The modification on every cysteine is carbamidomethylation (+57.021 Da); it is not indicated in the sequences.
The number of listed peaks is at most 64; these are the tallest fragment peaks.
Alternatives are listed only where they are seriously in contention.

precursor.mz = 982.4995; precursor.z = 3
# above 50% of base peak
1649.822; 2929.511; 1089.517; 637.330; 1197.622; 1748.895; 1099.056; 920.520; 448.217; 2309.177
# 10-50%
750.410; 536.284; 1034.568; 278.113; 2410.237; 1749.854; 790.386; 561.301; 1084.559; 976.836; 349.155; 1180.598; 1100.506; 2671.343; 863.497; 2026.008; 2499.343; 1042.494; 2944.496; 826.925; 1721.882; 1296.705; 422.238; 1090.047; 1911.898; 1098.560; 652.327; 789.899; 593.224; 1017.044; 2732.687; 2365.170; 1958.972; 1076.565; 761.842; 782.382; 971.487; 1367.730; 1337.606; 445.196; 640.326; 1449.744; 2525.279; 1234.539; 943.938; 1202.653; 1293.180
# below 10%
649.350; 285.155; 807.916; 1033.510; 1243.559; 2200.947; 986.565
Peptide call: NYAVIKPTVNSDFEAVYNGILTNFQK
Est. probability: 99%
PTMs: none; Formula: C135H205N33O41; Theoretical neutral mass: 2944.4971 Da; Share of listed intensity explained: 60%; Cleavages seen: 17 of 25; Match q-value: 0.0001; Precursor neutral mass: 2944.477 Da
Labelled peaks: y3 (422.238) | y4 (536.284) | y5 (637.330) | y6 (750.410) | y7 (863.497) | y8 (920.520) | y9 (1034.568) | y10 (1197.622) | y11 (1296.705) | y12 (1367.730) | b2 (278.113) | b3 (349.155) | b4 (448.217) | b5 (561.301) | b9 (986.565) | b13 (1449.744) | b14^2 (789.899) | b15 (1649.822) | b16 (1748.895) | b18 (2026.008) | b20^2 (1098.560) | b21 (2309.177) | b22 (2410.237) | b24 (2671.343) | y10-NH3 (1180.598) | y11-NH3^2 (640.326) | y17-H2O^2 (971.487) | b19-NH3^2 (1033.510) | b20-NH3^2 (1090.047) | p-NH3^3 (976.836) | internal NGI (285.155)

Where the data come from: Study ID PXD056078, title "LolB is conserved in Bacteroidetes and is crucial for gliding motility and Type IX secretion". Species sampled: Flavobacterium johnsoniae. The peptides result from digestion with trypsin. Instrument | timsTOF Pro.